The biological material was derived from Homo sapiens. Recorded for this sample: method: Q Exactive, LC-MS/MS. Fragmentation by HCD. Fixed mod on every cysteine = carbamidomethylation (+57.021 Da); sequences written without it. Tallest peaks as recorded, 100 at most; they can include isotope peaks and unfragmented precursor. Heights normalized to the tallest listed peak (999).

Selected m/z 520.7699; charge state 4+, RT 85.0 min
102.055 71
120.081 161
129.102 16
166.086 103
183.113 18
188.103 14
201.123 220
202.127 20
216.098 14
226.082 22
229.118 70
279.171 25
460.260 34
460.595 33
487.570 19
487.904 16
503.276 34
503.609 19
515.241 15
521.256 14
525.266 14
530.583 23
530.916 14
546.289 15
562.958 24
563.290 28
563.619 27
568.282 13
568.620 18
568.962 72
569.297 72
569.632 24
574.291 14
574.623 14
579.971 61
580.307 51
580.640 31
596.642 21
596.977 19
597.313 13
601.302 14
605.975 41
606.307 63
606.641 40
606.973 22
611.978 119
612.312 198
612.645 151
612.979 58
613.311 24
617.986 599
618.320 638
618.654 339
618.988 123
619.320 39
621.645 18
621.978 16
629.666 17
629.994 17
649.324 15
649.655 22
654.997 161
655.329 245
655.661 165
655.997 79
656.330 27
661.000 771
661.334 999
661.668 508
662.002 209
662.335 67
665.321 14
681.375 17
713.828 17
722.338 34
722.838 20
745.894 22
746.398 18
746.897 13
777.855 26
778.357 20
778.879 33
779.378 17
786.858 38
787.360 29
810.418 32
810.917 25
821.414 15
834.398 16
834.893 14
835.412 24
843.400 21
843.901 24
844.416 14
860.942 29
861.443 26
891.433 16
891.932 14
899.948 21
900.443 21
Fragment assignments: 166.09 (y1) | 279.17 (y2) | 460.26 (y10³⁺) | 503.28 (y11³⁺) | 546.29 (y12³⁺) | 579.97 (y13³⁺) | 617.99 (y14³⁺) | 661.00 (y15³⁺) | 229.12 (b2) | 601.30 (b14³⁺) | 681.38 (y10-NH3²⁺) | 745.89 (y11-NH3²⁺) | 810.42 (y12-NH3²⁺) | 860.94 (y13-NH3²⁺) | 201.12 (a2) | 188.10 (int. NT-CO) | 216.10 (int. NT) | 102.06 (immonium E) | 120.08 (immonium F) | 202.13 (a2 13C) | 460.60 (y10³⁺ 13C) | 503.61 (y11³⁺ 13C) | 580.31 (y13³⁺ 13C) | 580.64 (y13³⁺ 13C2) | 618.32 (y14³⁺ 13C) | 618.65 (y14³⁺ 13C2) | 618.99 (y14³⁺ 13C3) | 661.33 (y15³⁺ 13C) | 661.67 (y15³⁺ 13C2) | 662.00 (y15³⁺ 13C3) | 746.40 (y11-NH3²⁺ 13C) | 746.90 (y11-NH3²⁺ 13C2) | 810.92 (y12-NH3²⁺ 13C) | 861.44 (y13-NH3²⁺ 13C)
Leading candidate: VENTEENRRQFREILF
Assignment confidence: very high
Modifications: none | Calculated mass: 2079.0498 Da | Backbone bonds with an ion: 8 of 15 | From protein: Fructose-bisphosphate aldolase B (ALDOB, P05062) | Taxon: Homo sapiens | Observed mass: 2079.050 Da | Residues whose order the peaks leave open: N7-I14